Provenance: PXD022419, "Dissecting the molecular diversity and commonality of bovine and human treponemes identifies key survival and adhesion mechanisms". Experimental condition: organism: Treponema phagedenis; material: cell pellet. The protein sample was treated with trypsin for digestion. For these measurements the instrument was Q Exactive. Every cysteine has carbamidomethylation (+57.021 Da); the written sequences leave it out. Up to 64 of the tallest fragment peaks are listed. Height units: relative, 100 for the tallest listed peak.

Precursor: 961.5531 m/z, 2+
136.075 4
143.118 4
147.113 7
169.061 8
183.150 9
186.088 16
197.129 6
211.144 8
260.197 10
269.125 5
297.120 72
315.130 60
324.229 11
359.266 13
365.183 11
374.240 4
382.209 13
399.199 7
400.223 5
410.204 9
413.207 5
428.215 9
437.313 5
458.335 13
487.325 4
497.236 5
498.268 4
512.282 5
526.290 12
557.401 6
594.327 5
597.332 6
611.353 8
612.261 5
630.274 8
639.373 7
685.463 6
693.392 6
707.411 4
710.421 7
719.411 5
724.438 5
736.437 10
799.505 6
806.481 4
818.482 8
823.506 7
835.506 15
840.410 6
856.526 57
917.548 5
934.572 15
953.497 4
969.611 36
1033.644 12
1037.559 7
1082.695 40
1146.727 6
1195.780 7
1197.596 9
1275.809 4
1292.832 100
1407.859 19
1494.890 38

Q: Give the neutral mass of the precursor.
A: Take the m/z, subtract 1.00728, multiply what remains by 2, and you get 1921.092 Da.

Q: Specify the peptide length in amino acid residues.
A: Residue count: 18.

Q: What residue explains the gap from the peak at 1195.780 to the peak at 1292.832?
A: A residue mass of 97.053, that of proline (P), matches the observed gap of 97.052.

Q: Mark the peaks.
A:
| m/z | ion |
|---|---|
| 147.113 | y1 +K |
| 260.197 | y2 +L |
| 359.266 | y3 +V |
| 458.335 | y4 +V |
| 557.401 | y5 +V |
| 685.463 | y6 +Q |
| 799.505 | y7 +N |
| 856.526 | y8 +G |
| 969.611 | y9 +L |
| 1082.695 | y10 +L |
| 1195.780 | y11 +I |
| 1292.832 | y12 +P |
| 1407.859 | y13 +D |
| 1494.890 | y14 +S |
| 315.130 | b3 +EGQ |
| 428.215 | b4 +I |
| 630.274 | b6 +SD |
| 840.410 | b8 +PI |
| 953.497 | b9 +L |
| 1275.809 | y12-NH3 |
| 169.061 | b2-H2O |
| 297.120 | b3-H2O |
| 410.204 | b4-H2O |
| 497.236 | b5-H2O |
| 612.261 | b6-H2O |
| 400.223 | a4 |
| 183.150 | PI-CO internal |
| 186.088 | GQ internal |
| 211.144 | PI internal |
| 324.229 | PIL internal |
| 399.199 | GNQV internal |
| 437.313 | PILL internal |

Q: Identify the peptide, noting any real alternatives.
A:
1. EGQISDPILLGNQVVVLK (confidence 0.99)